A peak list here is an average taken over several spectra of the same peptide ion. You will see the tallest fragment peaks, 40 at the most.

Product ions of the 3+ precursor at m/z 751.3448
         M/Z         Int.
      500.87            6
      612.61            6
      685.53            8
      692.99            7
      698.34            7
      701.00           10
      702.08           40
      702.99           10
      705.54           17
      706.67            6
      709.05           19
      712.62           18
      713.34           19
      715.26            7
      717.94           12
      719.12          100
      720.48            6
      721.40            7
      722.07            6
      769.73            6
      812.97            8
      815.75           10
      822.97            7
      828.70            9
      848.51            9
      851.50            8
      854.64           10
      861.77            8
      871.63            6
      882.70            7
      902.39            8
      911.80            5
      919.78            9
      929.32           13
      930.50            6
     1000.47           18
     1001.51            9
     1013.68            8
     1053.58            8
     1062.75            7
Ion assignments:
| m/z | ion |
|---|---|
| 500.87 | y9 2+ |
| 698.34 | y6 |
| 709.05 | y18 3+ |
| 719.12 | precursor-H3PO4 3+ |
| 721.40 | b6-NH3 |
| 851.50 | b7 |
| 871.63 | y15 2+ |
| 929.32 | y8 |
| 930.50 | y8 M+1 |
| 1000.47 | y9 |
| 1001.51 | y9 M+1 |
| 1013.68 | y18-H3PO4 2+ |
| 1062.75 | y18 2+ |
Proposed sequence: KTNS[Phospho]QVIC[Carbamidomethyl]QIAC[Carbamidomethyl]AHIEGDK [possible] / KT[Phospho]NSQVIC[Carbamidomethyl]QIAC[Carbamidomethyl]AHIEGDK [unlikely]

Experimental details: Species sampled: Plasmodium falciparum. MS2 fragmentation method: CID. Fragment m/z values are accurate only to about 0.5.